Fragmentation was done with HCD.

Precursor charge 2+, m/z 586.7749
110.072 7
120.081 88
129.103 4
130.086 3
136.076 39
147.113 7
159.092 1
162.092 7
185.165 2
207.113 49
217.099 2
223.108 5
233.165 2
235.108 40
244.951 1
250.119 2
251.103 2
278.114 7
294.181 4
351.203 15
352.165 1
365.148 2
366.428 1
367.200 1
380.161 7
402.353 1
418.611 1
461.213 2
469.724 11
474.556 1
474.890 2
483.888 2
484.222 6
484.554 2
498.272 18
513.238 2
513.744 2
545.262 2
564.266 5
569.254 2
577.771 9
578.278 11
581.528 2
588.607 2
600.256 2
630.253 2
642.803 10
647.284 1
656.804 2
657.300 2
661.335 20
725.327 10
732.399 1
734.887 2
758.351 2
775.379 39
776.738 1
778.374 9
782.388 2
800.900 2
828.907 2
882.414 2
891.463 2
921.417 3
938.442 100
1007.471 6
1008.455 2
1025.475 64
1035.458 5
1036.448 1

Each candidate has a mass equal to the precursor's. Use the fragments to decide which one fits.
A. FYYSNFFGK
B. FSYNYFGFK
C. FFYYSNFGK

B, i.e. FSYNYFGFK. The b and y ion matches total 5 for A, 11 for B and 4 for C.

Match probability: 99%
Peak identities: y1 147.113; y2 294.181; y3 351.203; y4 498.272; y5 661.335; y6 775.379; y7 938.442; y7^2 469.724; y8 1025.475; y8^2 513.238; b2 235.108; y1-H2O 129.103; y1-NH3 130.086; y6-NH3 758.351; y7-NH3 921.417; y7-NH3^2 461.213; y8-H2O 1007.471; y8-NH3 1008.455; b2-H2O 217.099; b3-H2O 380.161; a2 207.113; precursor-H2O^2 577.771; internal SY-CO 223.108; internal YN-CO 250.119; internal SY 251.103; internal YN 278.114; internal FGF 352.165; internal SYN 365.148; imm(F) 120.081; imm(Y) 136.076; y8^2+i 513.744; precursor-H2O^2+i 578.278